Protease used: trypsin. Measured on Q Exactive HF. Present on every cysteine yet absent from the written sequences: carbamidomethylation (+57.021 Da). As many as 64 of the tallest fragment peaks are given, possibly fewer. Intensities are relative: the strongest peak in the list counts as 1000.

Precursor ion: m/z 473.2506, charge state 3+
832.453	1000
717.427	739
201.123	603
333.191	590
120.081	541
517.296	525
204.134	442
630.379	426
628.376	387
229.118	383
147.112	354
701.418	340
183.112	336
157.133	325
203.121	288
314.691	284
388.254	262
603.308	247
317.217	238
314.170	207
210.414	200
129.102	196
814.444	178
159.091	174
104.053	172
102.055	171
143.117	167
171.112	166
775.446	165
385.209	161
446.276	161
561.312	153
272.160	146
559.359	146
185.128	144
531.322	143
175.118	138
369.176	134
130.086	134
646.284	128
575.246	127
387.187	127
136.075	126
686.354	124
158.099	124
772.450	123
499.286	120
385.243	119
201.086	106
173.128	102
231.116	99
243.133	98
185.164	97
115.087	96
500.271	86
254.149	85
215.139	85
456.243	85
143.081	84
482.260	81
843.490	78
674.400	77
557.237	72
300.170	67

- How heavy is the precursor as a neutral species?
  The m/z less the proton mass (1.00728), all multiplied by 3, is 1416.730 Da.

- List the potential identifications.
  MVGASEAAAIEAIGK
Confidence: 0.99

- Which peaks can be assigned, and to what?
  147.112 → y1
204.134 → y2
317.217 → y3
388.254 → y4
517.296 → y5
630.379 → y6
701.418 → y7
772.450 → y8
843.490 → y9
231.116 → b2
575.246 → b6
646.284 → b7
129.102 → y1-H2O
130.086 → y1-NH3
499.286 → y5-H2O
500.271 → y5-NH3
557.237 → b6-H2O
203.121 → a2
314.170 → int. AIE
385.209 → int. AAIE
102.055 → imm(E)
104.053 → imm(M)

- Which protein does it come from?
  Flotillin-2a-like (LOC116288931, A0A6P8H8U5, Actinia tenebrosa), residues 321 to 335.

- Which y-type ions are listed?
  y1, y2, y3, y4, y5, y6, y7, y8 and y9.